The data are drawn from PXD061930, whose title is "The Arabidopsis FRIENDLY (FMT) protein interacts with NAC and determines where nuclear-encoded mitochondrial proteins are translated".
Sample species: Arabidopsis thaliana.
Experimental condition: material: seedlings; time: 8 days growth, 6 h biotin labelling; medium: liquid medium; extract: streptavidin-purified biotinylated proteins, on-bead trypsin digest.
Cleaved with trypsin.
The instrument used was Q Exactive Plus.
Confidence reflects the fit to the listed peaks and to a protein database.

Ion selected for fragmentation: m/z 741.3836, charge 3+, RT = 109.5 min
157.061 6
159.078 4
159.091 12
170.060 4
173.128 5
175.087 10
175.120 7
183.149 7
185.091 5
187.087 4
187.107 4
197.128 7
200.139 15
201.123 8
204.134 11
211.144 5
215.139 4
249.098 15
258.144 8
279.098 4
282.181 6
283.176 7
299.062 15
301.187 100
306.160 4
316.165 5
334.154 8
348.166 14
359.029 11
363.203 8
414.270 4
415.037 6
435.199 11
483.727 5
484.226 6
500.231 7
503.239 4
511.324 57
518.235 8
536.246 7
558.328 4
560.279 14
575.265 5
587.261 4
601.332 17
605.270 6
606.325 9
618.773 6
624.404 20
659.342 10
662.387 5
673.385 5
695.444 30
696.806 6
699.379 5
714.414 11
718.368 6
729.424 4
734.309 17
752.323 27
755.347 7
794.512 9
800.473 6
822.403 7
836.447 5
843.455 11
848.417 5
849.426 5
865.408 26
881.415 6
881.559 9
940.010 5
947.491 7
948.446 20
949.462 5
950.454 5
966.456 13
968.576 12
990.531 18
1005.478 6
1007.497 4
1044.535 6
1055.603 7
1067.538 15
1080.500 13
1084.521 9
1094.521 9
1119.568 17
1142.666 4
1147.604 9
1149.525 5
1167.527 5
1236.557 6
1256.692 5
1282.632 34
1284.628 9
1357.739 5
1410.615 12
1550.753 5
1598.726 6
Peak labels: y2 +GK at 204.134; y3 +P at 301.187; y4 +L at 414.270; y5 +P at 511.324; y6 +L at 624.404; y7 +A at 695.444; y8 +V at 794.512; y10 +SS at 968.576; y11 +S at 1055.603; y14 +GGS at 1256.692; y15 +T at 1357.739; b2 +[-17.0265]-QH at 249.098; b3 +V at 348.166; b4 +S at 435.199; b5 +T at 536.246; b7 +SE at 752.323; b8 +L at 865.408; b9 +T at 966.456; b9 2+ at 483.727; b11 +GG at 1080.500; b12 +S at 1167.527; b17 at 1598.726; y2-NH3 at 187.107; y3-H2O at 283.176; b5-H2O at 518.235; b6-H2O at 605.270; b7-H2O at 734.309; b9-H2O at 948.446; b10-H2O 2+ at 503.239; b12-H2O at 1149.525; b12-H2O 2+ at 575.265; b13-H2O at 1236.557; b13-H2O 2+ at 618.773; b15-H2O at 1410.615; b16-H2O 2+ at 755.347; int(TG) at 159.078; int(LP-CO) at 183.149; int(LT-H2O) at 197.128; int(LP) at 211.144; int(LT) at 215.139; int(SVA) at 258.144; int(ALP) at 282.181; b9 2+ iso1 at 484.226
Putative peptide: [-17.0265]-QHVSTSELTGGSSSSVALPLPGK
Probability: 0.99
Other possibilities: none
PTMs: cyclisation to pyroglutamate on the N-terminus | Calculated mass: 2221.1226 Da | Share of listed intensity explained: 55% | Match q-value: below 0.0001 | Measured neutral mass: 2221.129 Da
Looks chimeric with: AKYEFELPELSR, charge 2, m/z 741.39; its peaks: y1 at 175.120; b2 at 200.139; b3 at 363.203; y5 at 601.332; y6 at 714.414; y7 at 843.455; y8 at 990.531; y9 at 1119.568; y10 at 1282.632